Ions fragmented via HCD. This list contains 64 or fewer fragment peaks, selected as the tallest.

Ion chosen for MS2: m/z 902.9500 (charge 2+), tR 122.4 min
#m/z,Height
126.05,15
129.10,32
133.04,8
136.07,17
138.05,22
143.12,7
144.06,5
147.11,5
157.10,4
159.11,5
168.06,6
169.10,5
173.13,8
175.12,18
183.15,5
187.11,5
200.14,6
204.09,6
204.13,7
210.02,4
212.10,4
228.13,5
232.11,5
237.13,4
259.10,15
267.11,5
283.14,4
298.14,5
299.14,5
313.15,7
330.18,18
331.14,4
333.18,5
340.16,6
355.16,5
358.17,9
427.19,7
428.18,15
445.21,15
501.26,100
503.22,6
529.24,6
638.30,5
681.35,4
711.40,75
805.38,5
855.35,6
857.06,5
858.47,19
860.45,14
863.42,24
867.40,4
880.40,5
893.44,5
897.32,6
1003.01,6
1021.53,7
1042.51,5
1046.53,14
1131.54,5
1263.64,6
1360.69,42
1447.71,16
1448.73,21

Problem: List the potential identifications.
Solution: GSNVSPNQYFPLPAEGK
Probability correct: 0.99
Not ruled out: nothing close

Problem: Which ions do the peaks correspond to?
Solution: {"y1-H2O": 129.10, "Y immonium": 136.07, "y1": 147.11, "int. PA": 169.10, "y2-NH3": 187.11, "y2": 204.13, "int. PN": 212.10, "b3": 259.10, "int. PAE": 298.14, "int. SPN": 299.14, "a4": 330.18, "y3": 333.18, "b4-H2O": 340.16, "int. PAEG": 355.16, "b4": 358.17, "b5-H2O": 427.19, "b5-NH3": 428.18, "b5": 445.21, "y5": 501.26, "int. PNQY": 503.22, "y7": 711.40, "y8": 858.47, "y9": 1021.53, "y11": 1263.64, "y12": 1360.69, "y13": 1447.71}

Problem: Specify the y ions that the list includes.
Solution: y1, y2, y3, y5, y7, y8, y9, y11, y12 and y13.

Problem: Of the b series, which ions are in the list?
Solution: b3, b4 and b5.

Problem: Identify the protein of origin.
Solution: Target of Nesh-SH3 (ABI3BP, Q7Z7G0), residues 64 to 80.